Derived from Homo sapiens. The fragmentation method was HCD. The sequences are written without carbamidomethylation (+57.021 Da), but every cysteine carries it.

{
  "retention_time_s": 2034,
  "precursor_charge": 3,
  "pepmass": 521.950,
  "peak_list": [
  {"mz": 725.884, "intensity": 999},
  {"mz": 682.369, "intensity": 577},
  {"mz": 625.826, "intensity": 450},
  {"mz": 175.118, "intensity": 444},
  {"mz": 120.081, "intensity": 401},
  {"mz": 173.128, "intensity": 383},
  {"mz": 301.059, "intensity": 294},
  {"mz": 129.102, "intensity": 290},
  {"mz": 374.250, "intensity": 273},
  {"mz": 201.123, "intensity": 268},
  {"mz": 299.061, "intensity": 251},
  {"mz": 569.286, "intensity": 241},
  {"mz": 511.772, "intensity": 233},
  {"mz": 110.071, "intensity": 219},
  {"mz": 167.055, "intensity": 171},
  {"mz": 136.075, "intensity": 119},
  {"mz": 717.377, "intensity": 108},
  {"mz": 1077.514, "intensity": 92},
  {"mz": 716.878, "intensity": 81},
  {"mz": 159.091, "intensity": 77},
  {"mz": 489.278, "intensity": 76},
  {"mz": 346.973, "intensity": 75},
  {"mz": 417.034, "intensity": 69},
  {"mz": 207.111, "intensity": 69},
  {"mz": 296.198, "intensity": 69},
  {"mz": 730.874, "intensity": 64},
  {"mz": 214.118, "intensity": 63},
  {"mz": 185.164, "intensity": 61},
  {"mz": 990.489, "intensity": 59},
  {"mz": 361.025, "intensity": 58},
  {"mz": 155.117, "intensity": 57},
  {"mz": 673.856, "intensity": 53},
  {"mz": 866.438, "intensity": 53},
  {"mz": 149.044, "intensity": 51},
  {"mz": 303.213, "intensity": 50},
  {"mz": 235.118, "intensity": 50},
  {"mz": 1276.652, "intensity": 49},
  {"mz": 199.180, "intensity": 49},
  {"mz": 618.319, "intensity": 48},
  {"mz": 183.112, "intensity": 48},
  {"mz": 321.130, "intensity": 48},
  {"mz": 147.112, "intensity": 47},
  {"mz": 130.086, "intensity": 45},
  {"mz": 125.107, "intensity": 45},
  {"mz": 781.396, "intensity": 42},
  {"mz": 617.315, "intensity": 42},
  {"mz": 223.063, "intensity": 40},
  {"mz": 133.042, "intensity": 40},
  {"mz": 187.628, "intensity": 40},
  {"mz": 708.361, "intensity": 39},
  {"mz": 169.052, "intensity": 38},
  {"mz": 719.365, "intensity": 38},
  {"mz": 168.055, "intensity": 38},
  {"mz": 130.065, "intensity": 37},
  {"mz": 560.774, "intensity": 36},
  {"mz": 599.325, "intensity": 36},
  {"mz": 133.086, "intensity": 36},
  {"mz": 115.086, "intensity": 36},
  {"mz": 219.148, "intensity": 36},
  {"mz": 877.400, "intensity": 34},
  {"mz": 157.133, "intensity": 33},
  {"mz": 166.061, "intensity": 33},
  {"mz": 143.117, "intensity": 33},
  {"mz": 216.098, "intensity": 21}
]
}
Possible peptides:
- LSLLDRFTEDAKR (confidence 90%)
Bonds covered: 12 of 12
Protein match: Alpha-1-antichymotrypsin (SERPINA3, P01011)
Location: 147-159
Protein's organism: Homo sapiens
Stretches of unproven order: none
Matched peaks: immonium F 120.081, a2 173.128, y1 175.118, b2-18 183.112, y3^2 187.628, b2 201.123, b3-18 296.198, y2 303.213, y3 374.250, y4 489.278, y8^2 511.772, y9-17^2 560.774, y9^2 569.286, y10-17^2 617.315, y5 618.319, y10^2 625.826, y11-17^2 673.856, y11^2 682.369, y12-18^2 716.878, y12-17^2 717.377, y6 719.365, y12^2 725.884, y7 866.438